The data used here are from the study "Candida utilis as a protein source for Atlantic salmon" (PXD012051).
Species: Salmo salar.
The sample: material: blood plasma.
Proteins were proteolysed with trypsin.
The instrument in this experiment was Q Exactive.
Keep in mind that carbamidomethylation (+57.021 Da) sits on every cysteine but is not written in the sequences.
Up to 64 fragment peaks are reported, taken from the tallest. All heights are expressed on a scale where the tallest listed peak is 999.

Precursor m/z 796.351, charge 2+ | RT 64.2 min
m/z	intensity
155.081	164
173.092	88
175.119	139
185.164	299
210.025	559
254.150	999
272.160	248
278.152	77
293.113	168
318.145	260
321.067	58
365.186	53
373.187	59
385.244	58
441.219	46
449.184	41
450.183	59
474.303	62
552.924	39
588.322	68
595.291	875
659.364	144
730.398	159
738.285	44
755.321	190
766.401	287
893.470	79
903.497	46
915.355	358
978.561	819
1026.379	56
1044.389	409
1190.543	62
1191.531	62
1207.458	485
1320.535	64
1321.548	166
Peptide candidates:
1. ATVLYECCPGYMK - 99%
Modifications: only the fixed ones
Elemental formula: C69H106N16O21S3
Calculated monoisotopic mass: 1590.6881 Da
Matched intensity: 60%
Neutral mass: 1590.687 Da
Residues whose order the peaks leave open: A1-T2, P9-G10, M12-K13
Peaks accounted for:
155.081	164	b2-H2O
173.092	88	b2
175.119	139	?
185.164	299	?
210.025	559	?
254.150	999	b3-H2O
272.160	248	b3
278.152	77	y2
293.113	168	int YE
318.145	260	int PGY
321.067	58	int CC
365.186	53	?
373.187	59	?
385.244	58	b4
441.219	46	y3
449.184	41	int PGYM
450.183	59	?
474.303	62	?
552.924	39	?
588.322	68	?
595.291	875	y5
659.364	144	?
730.398	159	?
738.285	44	y6-NH3
755.321	190	y6
766.401	287	?
893.470	79	?
903.497	46	?
915.355	358	y7
978.561	819	?
1026.379	56	y8-H2O
1044.389	409	y8
1190.543	62	?
1191.531	62	?
1207.458	485	y9
1320.535	64	y10
1321.548	166	?